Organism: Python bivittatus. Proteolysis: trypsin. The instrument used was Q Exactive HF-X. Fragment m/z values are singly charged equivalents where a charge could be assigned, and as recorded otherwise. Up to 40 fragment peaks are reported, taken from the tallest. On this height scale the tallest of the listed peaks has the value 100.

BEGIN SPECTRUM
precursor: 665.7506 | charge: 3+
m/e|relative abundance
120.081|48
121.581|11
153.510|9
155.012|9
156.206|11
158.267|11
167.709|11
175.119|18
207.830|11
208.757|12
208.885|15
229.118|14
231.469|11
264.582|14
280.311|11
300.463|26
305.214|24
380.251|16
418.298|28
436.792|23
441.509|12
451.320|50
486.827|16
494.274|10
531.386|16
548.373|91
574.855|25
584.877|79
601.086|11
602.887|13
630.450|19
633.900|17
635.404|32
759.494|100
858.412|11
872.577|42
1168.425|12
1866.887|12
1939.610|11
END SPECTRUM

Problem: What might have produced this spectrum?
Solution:
1. [TMTpro]-LIVELVEFISPK[TMTpro]: very strong

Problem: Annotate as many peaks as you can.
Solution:
- 120.081: F immonium
- 229.118: internal VE
- 305.214: whole tag
- 418.298: b1
- 451.320: y1
- 531.386: b2
- 548.373: y2
- 630.450: b3
- 635.404: y3
- 759.494: b4
- 872.577: b5

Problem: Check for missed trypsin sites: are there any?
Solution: Count: 0.

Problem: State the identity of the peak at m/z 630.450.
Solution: m/z 630.450 is due to b3, that is, the first 3 residues (LIV), charge 1+.